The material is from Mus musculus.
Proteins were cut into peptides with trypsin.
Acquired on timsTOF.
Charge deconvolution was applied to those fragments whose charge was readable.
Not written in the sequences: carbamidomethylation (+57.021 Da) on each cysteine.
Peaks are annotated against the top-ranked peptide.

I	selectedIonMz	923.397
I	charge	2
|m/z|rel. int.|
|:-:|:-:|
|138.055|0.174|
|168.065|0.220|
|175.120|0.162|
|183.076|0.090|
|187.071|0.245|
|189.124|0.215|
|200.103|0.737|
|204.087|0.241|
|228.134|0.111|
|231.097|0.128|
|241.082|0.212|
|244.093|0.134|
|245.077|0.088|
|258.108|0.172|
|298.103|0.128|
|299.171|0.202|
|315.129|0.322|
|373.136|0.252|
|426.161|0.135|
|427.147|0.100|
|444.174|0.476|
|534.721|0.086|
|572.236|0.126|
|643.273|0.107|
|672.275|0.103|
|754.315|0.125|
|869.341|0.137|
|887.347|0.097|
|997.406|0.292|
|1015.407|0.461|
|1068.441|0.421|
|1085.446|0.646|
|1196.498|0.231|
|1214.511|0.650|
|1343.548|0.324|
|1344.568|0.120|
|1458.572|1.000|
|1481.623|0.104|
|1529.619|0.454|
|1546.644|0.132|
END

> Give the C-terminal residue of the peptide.
Residue: alanine (A).

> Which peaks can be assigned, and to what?
- 189.124: y2 +VA
- 373.136: b4
- 887.347: b8
- 444.174: b8²⁺
- 1015.407: b9 +Q
- 1214.511: b11 +AQ
- 1343.548: b12 +E
- 672.275: b12²⁺
- 1458.572: b13 +D
- 1529.619: b14 +A
- 299.171: y3-H2O
- 241.082: b2-H2O
- 298.103: b3-H2O
- 754.315: b7-H2O
- 869.341: b8-H2O
- 997.406: b9-H2O
- 1068.441: b10-H2O
- 534.721: b10-H2O²⁺
- 1196.498: b11-H2O
- 231.097: a2
- 187.071: internal EG
- 200.103: internal QA
- 228.134: internal QV
- 244.093: internal EN
- 245.077: internal ED
- 258.108: internal QE
- 315.129: internal DQA

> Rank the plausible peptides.
EEGGENRDQAQEDAQVA
How sure: 99%
Other candidates: none

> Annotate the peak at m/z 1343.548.
The signal at m/z 1343.548 is annotated b12: the first 12 residues (EEGGENRDQAQE), charge 1+.

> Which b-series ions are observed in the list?
b4, b8, b9, b11, b12, b13 and b14.

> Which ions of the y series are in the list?
y2.

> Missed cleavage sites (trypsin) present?
missed=1; after R7.